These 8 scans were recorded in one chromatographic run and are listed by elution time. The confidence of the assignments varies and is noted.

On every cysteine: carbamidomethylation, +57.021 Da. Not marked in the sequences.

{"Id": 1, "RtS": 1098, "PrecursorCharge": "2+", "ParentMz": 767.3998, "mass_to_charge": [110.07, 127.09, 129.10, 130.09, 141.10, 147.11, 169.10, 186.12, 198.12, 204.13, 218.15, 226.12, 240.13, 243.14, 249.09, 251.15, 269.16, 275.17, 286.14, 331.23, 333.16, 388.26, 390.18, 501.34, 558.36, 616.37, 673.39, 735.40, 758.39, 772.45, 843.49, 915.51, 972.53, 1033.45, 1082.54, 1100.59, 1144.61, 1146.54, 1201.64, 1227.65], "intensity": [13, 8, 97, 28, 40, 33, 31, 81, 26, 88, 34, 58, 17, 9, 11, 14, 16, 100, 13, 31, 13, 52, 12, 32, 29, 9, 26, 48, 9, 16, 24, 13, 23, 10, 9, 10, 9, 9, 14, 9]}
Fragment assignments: none made
Proposed sequence: not identified

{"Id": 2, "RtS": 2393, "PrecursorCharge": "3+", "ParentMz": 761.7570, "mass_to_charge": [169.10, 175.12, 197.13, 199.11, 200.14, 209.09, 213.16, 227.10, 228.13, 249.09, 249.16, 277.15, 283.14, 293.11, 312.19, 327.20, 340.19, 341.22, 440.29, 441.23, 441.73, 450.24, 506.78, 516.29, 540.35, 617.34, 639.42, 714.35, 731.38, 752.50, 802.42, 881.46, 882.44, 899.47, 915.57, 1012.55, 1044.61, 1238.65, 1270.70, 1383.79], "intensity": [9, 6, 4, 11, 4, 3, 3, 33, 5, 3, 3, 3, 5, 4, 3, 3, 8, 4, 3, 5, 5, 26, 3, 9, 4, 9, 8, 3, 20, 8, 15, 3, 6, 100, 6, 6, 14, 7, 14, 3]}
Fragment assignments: 175.12 [y1], 516.29 [y5], 617.34 [y6], 731.38 [y7], 802.42 [y8], 899.47 [y9], 450.24 [y9²⁺], 1012.55 [y10], 506.78 [y10²⁺], 1238.65 [y12], 200.14 [b2], 540.35 [b5], 639.42 [b6], 752.50 [b7], 915.57 [b8], 1044.61 [b9], 1270.70 [b11], 1383.79 [b12], 714.35 [y7-NH3], 881.46 [y9-H2O], 882.44 [y9-NH3], 441.23 [y9-H2O²⁺], 441.73 [y9-NH3²⁺], 169.10 [internal PA], 199.11 [internal EP-CO], 209.09 [internal EP-H2O], 213.16 [internal IV], 227.10 [internal EP], 228.13 [internal LN], 249.16 [internal LY-CO], 277.15 [internal LY], 283.14 [internal PAN], 293.11 [internal YE], 327.20 [internal NIV], 340.19 [internal PEI], 341.22 [internal LNI], 440.29 [internal LNIV]
Proposed sequence: AKLNIVLYEPEIPANTGNIGR at M+1 (near certain)
Bonds covered: 13 of 20 | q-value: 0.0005

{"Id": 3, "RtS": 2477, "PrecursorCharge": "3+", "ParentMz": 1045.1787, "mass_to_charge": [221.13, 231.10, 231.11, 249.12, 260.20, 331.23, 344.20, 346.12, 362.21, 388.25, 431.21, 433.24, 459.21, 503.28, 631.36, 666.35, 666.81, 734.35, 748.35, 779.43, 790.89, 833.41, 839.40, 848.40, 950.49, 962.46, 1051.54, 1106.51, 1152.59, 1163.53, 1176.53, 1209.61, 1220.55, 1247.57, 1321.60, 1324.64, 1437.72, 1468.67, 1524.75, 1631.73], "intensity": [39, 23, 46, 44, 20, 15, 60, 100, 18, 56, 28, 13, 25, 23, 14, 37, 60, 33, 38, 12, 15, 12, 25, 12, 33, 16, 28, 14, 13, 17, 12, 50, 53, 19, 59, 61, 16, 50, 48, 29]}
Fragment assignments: 260.20 [y2], 331.23 [y3], 388.25 [y4], 503.28 [y5], 666.35 [y6], 779.43 [y7], 950.49 [y9], 1051.54 [y10], 1152.59 [y11], 1209.61 [y12], 1324.64 [y13], 1437.72 [y14], 1524.75 [y15], 249.12 [b2], 362.21 [b3], 433.24 [b4], 666.81 [b12²⁺], 748.35 [b13²⁺], 848.40 [b15²⁺], 962.46 [b17²⁺], 231.11 [b2-H2O], 344.20 [b3-H2O], 839.40 [b15-H2O²⁺], 221.13 [a2]
Proposed sequence: FTLAGKEFHEGDYISIDGTTGNIYDGAIK at M+1 (near certain)
Bonds covered: 18 of 28 | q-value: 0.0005 | From protein: Pyruvate, phosphate dikinase (ppdK, A0AAQ2UFV3)

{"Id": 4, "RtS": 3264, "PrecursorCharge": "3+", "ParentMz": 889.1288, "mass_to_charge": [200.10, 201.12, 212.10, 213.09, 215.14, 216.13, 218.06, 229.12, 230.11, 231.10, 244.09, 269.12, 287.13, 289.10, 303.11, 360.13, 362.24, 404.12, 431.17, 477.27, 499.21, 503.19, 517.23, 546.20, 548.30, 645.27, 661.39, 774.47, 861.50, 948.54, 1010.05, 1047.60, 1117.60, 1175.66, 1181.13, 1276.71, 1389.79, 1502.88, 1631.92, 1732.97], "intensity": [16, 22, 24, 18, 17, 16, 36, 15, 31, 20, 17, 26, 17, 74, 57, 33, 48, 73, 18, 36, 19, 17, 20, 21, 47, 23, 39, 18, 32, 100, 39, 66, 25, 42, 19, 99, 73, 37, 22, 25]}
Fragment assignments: 362.24 [y3], 477.27 [y4], 548.30 [y5], 661.39 [y6], 774.47 [y7], 861.50 [y8], 948.54 [y9], 1047.60 [y10], 1175.66 [y11], 1276.71 [y12], 1389.79 [y13], 1502.88 [y14], 1631.92 [y15], 1732.97 [y16], 1010.05 [y19²⁺], 1181.13 [y23²⁺], 303.11 [b3], 360.13 [b4], 431.17 [b5], 546.20 [b6], 645.27 [b7], 200.10 [internal AQ], 201.12 [internal SL], 212.10 [internal QT-H2O], 213.09 [internal TE-H2O], 215.14 [internal LT], 216.13 [internal SK], 218.06 [internal CG], 230.11 [internal QT], 231.10 [internal TE], 244.09 [internal GAD], 269.12 [internal SAQ-H2O], 287.13 [internal SAQ], 289.10 [internal ACG], 404.12 [internal CGAD]
Proposed sequence: AACGADVSAQTEILTQVSSLLADSKK at M+2 (near certain)
Bonds covered: 19 of 25 | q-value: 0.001 | From protein: Glutamate--ammonia ligase, catalytic domain protein (glnA, C7G5D7)

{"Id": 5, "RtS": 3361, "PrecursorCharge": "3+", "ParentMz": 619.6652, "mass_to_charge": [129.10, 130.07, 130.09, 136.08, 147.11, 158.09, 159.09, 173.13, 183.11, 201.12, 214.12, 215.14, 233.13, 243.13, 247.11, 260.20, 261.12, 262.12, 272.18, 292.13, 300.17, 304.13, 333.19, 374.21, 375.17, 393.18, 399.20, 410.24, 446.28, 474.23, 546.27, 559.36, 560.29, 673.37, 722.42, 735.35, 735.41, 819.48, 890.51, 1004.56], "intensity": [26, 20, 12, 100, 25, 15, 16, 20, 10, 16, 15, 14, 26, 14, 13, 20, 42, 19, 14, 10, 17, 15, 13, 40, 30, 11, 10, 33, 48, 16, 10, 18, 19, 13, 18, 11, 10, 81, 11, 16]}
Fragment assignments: 147.11 [y1], 260.20 [y2], 446.28 [y3], 559.36 [y4], 722.42 [y5], 819.48 [y6], 410.24 [y6²⁺], 890.51 [y7], 1004.56 [y8], 292.13 [b3], 393.18 [b4], 129.10 [y1-H2O], 130.09 [y1-NH3], 375.17 [b4-H2O], 474.23 [b5-H2O], 735.35 [b8-H2O], 173.13 [internal TV-CO], 183.11 [internal TV-H2O], 201.12 [internal TV], 214.12 [internal VN], 233.13 [internal PY-CO], 261.12 [internal PY], 262.12 [internal FGG], 272.18 [internal IW-CO], 300.17 [internal IW], 374.21 [internal PYI], 560.29 [internal PYIW], 673.37 [internal PYIWL], 136.08 [immonium Y], 159.09 [immonium W]
Proposed sequence: AGYTVFGGVNAPYIWLK at M+1 (near certain)
Bonds covered: 10 of 16 | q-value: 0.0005 | From protein: LL-diaminopimelate aminotransferase (dapL, C7GD62)

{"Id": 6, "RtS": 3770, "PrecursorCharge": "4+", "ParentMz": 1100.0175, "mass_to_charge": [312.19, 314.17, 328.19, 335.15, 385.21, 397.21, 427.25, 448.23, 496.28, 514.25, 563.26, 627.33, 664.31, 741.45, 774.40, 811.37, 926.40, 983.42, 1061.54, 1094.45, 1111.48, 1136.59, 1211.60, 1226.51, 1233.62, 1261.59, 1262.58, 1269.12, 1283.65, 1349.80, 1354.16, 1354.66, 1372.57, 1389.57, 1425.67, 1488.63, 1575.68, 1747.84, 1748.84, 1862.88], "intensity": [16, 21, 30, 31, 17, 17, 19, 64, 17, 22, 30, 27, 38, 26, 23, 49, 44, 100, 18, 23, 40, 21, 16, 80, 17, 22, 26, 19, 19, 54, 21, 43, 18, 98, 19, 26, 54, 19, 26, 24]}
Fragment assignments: 335.15 [y2], 448.23 [y3], 563.26 [y4], 664.31 [y5], 811.37 [y6], 926.40 [y7], 983.42 [y8], 1111.48 [y9], 1226.51 [y10], 1389.57 [y11], 1488.63 [y12], 1575.68 [y13], 385.21 [b4], 514.25 [b5], 627.33 [b6], 774.40 [b7], 1261.59 [b11], 1061.54 [b18²⁺], 1354.16 [b24²⁺], 1094.45 [y9-NH3], 314.17 [internal EAL], 427.25 [internal ALEL], 1262.58 [b11 isotope], 1354.66 [b24²⁺ isotope]
Proposed sequence: AEALELFKDDEYKLDLIDGLEDGNISVYDQGDFTDLCR at M+2 (likely); AEALELFKDDEYKLDLIDGLEDGN(+0.98)ISVYDQGDFTDLCR at M+1 (long shot)
From protein: Threonine--tRNA ligase (thrS, C7G5W0)

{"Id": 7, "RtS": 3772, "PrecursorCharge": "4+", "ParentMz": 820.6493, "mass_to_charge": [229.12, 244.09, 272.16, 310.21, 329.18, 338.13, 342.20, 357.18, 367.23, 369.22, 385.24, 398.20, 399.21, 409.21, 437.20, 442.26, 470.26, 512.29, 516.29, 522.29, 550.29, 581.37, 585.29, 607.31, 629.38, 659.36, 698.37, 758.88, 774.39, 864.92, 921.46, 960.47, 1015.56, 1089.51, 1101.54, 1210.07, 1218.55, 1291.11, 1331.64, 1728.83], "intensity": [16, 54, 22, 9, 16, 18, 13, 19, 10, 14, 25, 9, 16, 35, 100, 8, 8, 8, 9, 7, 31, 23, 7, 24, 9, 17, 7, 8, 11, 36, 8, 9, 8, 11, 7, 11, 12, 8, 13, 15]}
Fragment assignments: 399.21 [y3], 512.29 [y4], 659.36 [y5], 774.39 [y6], 960.47 [y7], 1089.51 [y8], 1218.55 [y9], 1331.64 [y10], 758.88 [y12²⁺], 1728.83 [y14], 864.92 [y14²⁺], 921.46 [y15²⁺], 1101.54 [y18²⁺], 1291.11 [y21²⁺], 244.09 [b3], 357.18 [b4], 470.26 [b5], 585.29 [b6], 698.37 [b7], 329.18 [a4], 442.26 [a5], 342.20 [internal ILD], 398.20 [internal PDGK]
Proposed sequence: N(+0.98)GAILDIYTDTMQLPDGKLEEWDFISHR at M+1 (very likely)
Bonds covered: 17 of 27

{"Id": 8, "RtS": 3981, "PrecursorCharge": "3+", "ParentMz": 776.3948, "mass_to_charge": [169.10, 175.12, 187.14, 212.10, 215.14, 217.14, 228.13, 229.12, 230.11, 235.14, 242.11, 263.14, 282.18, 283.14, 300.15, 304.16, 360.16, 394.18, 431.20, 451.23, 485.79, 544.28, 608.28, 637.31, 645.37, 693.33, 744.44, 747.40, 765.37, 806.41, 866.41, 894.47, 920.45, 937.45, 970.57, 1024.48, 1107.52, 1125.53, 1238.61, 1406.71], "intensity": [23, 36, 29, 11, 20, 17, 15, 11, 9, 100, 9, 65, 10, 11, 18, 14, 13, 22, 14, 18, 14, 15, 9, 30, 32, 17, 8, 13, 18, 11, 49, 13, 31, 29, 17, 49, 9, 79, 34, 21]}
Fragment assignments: 175.12 [y1], 304.16 [y2], 451.23 [y3], 637.31 [y4], 765.37 [y5], 866.41 [y6], 937.45 [y7], 1024.48 [y8], 1125.53 [y9], 1238.61 [y10], 1406.71 [y12], 263.14 [b2], 394.18 [b3], 693.33 [b6], 806.41 [b7], 920.45 [b8], 1107.52 [y9-H2O], 235.14 [a2], 169.10 [internal PA], 187.14 [internal IT-CO], 212.10 [internal NP], 215.14 [internal IT], 228.13 [internal LN], 229.12 [internal ID], 230.11 [internal TQ], 282.18 [internal PAI], 283.14 [internal NPA], 300.15 [internal IDA], 360.16 [internal MID], 431.20 [internal MIDA]
Proposed sequence: YVMIDALNPAITSATQWFER at M+1 (near certain)
Bonds covered: 15 of 19 | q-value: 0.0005 | From protein: Adenylosuccinate lyase (purB, C7GDM6)

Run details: The sample material stems from Roseburia intestinalis L1-82. The sample: strain: L1-82; genome: PRJNA30005; medium: YCFA with 0.5% glucose; time: mid-exponential phase. The peptides come from proteins digested with trypsin. Acquired on Q Exactive with HCD.